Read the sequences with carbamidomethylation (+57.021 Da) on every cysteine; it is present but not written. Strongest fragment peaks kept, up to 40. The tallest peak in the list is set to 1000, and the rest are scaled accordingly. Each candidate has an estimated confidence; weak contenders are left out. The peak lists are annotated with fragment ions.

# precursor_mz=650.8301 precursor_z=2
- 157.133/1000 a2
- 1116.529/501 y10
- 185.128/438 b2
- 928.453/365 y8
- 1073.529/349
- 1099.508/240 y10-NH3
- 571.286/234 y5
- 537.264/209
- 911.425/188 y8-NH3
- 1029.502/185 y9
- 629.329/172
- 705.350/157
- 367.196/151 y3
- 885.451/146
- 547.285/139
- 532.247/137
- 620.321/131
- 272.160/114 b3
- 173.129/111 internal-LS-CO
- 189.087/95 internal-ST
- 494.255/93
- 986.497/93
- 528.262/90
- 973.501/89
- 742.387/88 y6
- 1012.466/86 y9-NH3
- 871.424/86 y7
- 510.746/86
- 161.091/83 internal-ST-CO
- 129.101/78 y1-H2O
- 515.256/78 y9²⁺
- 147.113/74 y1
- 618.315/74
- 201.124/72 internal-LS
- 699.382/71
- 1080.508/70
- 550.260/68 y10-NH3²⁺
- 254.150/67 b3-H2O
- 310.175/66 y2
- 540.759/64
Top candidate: ALSTGEK[+43.0058]GFGYK
Estimated confidence: 0.90
Modified residues: carbamylation on K7; Theoretical neutral mass: 1299.6459 Da; Error: -0.2 ppm; Bond coverage: 9 of 11; Source protein: Peptidyl-prolyl cis-trans isomerase A (PPIA, P62937); Residues: 38-49

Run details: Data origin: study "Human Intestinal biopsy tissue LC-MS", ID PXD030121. Sampled organism(s): Homo sapiens. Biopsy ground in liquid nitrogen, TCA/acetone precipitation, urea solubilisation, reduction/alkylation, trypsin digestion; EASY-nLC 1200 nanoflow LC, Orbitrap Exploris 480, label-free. Protease: trypsin. Instrument = Orbitrap Exploris 480; fragmentation = HCD.